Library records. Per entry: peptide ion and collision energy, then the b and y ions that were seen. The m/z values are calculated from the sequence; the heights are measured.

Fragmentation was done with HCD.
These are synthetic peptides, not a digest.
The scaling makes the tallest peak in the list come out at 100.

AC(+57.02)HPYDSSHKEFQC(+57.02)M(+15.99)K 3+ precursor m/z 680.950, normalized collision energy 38
147.113 20 y1
232.075 23 b2
294.148 20 y2
369.134 100 b3
454.179 23 y3
493.725 6 y7^2
562.255 9 y8^2
582.237 8 y4
592.251 5 b10^2
605.771 5 y9^2
629.250 6 b5
649.287 9 y10^2
656.772 2 b11^2
706.800 6 y11^2
729.306 16 y5
730.307 7 b12^2
744.277 11 b6
788.332 9 y12^2
794.336 67 b13^2
836.858 24 y13^2
858.348 22 y6
986.443 18 y7
1055.400 2 b9
1123.502 5 y8
1297.566 2 y10

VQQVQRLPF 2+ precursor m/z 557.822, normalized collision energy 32
166.086 2 y1
228.134 43 b2
263.139 59 y2
356.193 17 b3
370.214 9 b6^2
376.223 3 y3
426.756 1 b7^2
455.261 3 b4
508.288 1 y8^2
532.324 14 y4
660.383 33 y5
739.421 21 b6
759.451 43 y6
852.505 25 b7
887.510 100 y7
1015.568 3 y8

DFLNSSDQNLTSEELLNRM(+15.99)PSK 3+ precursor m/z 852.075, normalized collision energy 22
263.103 100 b2
376.187 50 b3
490.230 21 b4
577.262 14 b5
824.422 21 y14^2
888.451 14 y15^2
945.965 29 y16^2
989.481 57 y17^2
1032.997 79 y18^2
1090.018 100 y19^2
1146.560 21 y20^2